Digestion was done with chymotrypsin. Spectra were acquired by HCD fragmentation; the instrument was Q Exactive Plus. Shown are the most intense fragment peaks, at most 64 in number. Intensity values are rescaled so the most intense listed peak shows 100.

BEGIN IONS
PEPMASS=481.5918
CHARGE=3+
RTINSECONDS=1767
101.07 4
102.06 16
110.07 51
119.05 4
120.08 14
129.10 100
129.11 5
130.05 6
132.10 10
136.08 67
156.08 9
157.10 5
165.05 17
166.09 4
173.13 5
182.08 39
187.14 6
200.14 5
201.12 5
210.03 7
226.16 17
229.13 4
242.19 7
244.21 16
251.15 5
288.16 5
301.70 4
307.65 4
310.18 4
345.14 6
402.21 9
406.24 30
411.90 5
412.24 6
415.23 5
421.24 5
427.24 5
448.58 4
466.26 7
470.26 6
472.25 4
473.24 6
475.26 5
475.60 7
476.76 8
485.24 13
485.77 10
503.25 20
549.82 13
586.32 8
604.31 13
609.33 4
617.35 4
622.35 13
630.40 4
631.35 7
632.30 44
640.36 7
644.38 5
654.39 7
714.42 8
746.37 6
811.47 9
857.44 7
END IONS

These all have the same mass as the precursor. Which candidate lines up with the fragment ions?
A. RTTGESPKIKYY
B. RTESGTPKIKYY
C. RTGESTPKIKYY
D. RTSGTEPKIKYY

Answer: D
Matched fragment ions of the b and y series: 12 for A, 12 for B, 12 for C and 14 for D.

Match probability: 0.99
Ion assignments:
m/z 182.08: y1
m/z 345.14: y2
m/z 473.24: y3
m/z 586.32: y4
m/z 714.42: y5
m/z 811.47: y6
m/z 406.24: y6(2+)
m/z 402.21: b4
m/z 503.25: b5
m/z 632.30: b6
m/z 857.44: b8
m/z 485.77: b9(2+)
m/z 549.82: b10(2+)
m/z 631.35: b11(2+)
m/z 307.65: b6-H2O(2+)
m/z 476.76: b9-H2O(2+)
m/z 622.35: b11-H2O(2+)
m/z 129.11: a1
m/z 475.26: a5
m/z 604.31: a6
m/z 226.16: int. PK
m/z 242.19: int. KI
m/z 630.40: int. PKIKY
m/z 102.06: immonium E
m/z 136.08: immonium Y